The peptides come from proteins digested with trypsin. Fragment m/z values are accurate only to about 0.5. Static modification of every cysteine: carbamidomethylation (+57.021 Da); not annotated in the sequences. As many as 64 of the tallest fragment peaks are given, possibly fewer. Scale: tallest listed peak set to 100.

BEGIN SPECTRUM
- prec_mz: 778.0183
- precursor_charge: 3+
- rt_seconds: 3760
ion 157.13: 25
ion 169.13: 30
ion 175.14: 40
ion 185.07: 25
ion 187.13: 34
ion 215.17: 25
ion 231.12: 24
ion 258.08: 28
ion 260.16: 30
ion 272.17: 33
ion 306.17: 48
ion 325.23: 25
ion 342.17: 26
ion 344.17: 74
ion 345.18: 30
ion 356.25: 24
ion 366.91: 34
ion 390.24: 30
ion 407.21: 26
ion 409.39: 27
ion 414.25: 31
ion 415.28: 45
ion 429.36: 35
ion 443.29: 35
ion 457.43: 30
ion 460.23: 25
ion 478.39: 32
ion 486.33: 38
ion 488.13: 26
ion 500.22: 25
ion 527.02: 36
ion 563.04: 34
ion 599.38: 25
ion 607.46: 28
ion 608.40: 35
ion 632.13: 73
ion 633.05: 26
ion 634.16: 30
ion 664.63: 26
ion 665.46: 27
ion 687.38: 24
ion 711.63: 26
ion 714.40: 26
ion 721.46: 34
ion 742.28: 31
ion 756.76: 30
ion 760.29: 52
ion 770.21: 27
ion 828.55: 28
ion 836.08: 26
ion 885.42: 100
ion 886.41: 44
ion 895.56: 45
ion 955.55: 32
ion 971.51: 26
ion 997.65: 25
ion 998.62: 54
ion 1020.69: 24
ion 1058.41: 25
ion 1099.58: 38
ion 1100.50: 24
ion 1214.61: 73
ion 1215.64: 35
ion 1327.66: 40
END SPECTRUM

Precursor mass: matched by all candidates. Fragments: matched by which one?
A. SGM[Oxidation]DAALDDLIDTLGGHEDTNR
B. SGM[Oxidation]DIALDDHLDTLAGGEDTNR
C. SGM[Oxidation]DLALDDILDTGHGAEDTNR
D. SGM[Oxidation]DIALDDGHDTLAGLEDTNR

The answer is SGM[Oxidation]DAALDDLIDTLGGHEDTNR, option A.

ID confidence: secure
Explained peaks: 157.13 y1-H2O, 175.14 y1, 390.24 y3, 407.21 b4, 443.29 y12^3+ or y8^2+, 460.23 b5-H2O, 664.63 y12^2+, 828.55 y7, 836.08 y15^2+, 885.42 y8, 886.41 y8 M+1, 998.62 y9, 1099.58 y10, 1100.50 y10 M+1, 1214.61 y11, 1215.64 y11 M+1, 1327.66 y12